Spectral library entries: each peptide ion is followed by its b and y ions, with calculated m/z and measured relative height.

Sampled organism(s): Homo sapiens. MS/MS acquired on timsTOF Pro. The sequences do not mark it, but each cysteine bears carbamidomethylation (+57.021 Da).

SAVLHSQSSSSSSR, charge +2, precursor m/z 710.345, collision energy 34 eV
258.145 70 b3
508.288 38 b5
523.247 51 y5
595.320 26 b6
912.402 100 y9
1049.461 51 y10

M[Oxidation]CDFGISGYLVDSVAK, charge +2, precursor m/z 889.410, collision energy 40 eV
308.073 31 b2
404.250 41 y4
423.100 100 b3
519.277 44 y5
570.169 60 b4
618.346 38 y6
627.190 63 b5
731.430 31 y7
740.274 24 b6
827.306 16 b7
884.328 13 b8
894.493 29 y8
951.515 30 y9
1038.547 61 y10
1047.391 19 b9
1151.631 18 y11
1208.652 30 y12

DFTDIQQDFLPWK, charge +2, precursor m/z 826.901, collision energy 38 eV
263.103 21 b2
333.192 41 y2
364.150 34 b3
430.245 79 y3
479.177 100 b4
543.329 41 y4
592.261 52 b5
690.397 19 y5
720.320 36 b6
805.424 7 y6
848.378 55 b7
933.483 38 y7
1061.542 7 y8
1174.625 20 y9
1223.558 40 b10
1390.700 8 y11

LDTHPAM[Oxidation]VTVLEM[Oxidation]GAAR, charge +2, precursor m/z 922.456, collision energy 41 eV
246.156 86 y2
374.215 34 y4
467.225 100 b4
521.250 89 y5
635.315 16 b6
650.293 81 y6
763.377 70 y7
862.445 33 y8
963.493 53 y9
1209.597 36 y11

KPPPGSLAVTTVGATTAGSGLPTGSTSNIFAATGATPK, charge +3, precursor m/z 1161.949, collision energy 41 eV
345.213 56 y3
473.272 40 y5
574.320 27 y6
589.314 22 y12^2+
645.357 84 y7
677.398 45 b7
716.394 47 y8
739.914 77 b16^2+
748.435 21 b8
803.944 50 b18^2+
810.915 100 y17^2+
847.504 37 b9
863.462 55 y9
867.457 73 y18^2+
875.970 82 b20^2+
895.968 59 y19^2+
932.512 67 b21^2+
939.484 25 y20^2+
948.551 10 b10
967.995 32 y21^2+
976.546 32 y10
1049.599 50 b11
1054.037 67 y23^2+
1103.589 25 b25^2+
1104.561 42 y24^2+
1168.590 37 y26^2+
1278.669 26 y13
1311.193 25 b29^2+
1384.727 51 b30^2+
1420.245 39 b31^2+
1506.288 65 b33^2+
1620.823 26 y17
1620.841 33 b36^2+

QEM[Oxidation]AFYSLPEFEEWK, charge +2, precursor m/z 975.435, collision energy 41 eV
258.108 48 b2
333.192 8 y2
405.144 52 b3
462.235 100 y3
476.181 79 b4
591.277 41 y4
623.249 100 b5
738.346 91 y5
786.313 50 b6
867.388 96 y6
873.345 26 b7
964.441 95 y7
986.429 50 b8
1077.525 9 y8
1164.557 53 y9
1212.524 8 b10
1327.620 30 y10
1474.689 36 y11

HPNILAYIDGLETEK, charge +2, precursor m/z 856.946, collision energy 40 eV
235.119 82 b2
276.155 84 y2
377.203 39 y3
462.246 58 b4
506.246 39 y4
575.330 51 b5
646.367 73 b6
676.351 100 y6
791.378 32 y7
809.430 43 b7
904.462 37 y8
922.515 48 b8
1037.542 61 b9
1067.526 39 y9
1094.563 57 b10
1138.563 25 y10
1207.647 24 b11
1251.647 39 y11
1336.690 27 b12
1364.731 43 y12
1478.774 32 y13